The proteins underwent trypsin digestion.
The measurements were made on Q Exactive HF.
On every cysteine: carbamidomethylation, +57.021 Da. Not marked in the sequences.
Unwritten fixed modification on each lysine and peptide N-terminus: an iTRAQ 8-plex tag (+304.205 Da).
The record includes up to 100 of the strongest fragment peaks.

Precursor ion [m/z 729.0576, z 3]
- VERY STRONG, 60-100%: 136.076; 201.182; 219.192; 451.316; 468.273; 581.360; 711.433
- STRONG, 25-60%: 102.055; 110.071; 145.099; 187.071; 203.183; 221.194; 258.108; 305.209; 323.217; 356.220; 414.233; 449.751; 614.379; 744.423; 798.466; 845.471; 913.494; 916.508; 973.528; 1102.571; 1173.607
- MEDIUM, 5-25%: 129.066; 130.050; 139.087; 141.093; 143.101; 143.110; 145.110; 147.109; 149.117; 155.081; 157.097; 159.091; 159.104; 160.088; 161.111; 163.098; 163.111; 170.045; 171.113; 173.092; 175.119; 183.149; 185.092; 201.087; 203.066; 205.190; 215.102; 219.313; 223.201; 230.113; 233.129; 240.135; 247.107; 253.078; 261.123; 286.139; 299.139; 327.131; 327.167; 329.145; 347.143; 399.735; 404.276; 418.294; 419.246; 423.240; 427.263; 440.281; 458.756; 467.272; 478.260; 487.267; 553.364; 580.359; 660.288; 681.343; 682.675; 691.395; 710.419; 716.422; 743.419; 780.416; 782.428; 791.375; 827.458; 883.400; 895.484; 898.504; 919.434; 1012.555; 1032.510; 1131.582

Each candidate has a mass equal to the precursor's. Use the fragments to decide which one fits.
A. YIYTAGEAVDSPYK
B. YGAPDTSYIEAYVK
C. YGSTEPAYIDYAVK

The answer is A. Matched fragment ions of the b and y series: 16 for A, 2 for B and 2 for C.

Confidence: high
Annotation: 102.055 = Imm-E, 129.066 = AG internal, 136.076 = Imm-Y, 155.081 = TA-H2O internal, 157.097 = SP-CO internal, 171.113 = AV internal, 173.092 = TA internal, 185.092 = SP internal, 187.071 = GE internal, 201.087 = EA internal, 203.066 = DS internal, 215.102 = VD internal, 230.113 = TAG internal, 233.129 = PY-CO internal, 258.108 = AGE internal, 261.123 = PY internal, 286.139 = AVD internal, 329.145 = AGEA internal, 356.220 = y3^2, 399.735 = y4^2, 440.281 = a1, 451.316 = y1, 468.273 = b1, 553.364 = a2, 581.360 = b2, 614.379 = y2, 711.433 = y3, 716.422 = a3, 744.423 = b3, 798.466 = y4, 827.458 = b4-H2O, 845.471 = b4, 895.484 = y5-H2O, 898.504 = b5-H2O, 913.494 = y5, 916.508 = b5, 973.528 = b6, 1012.555 = y6, 1102.571 = b7, 1173.607 = b8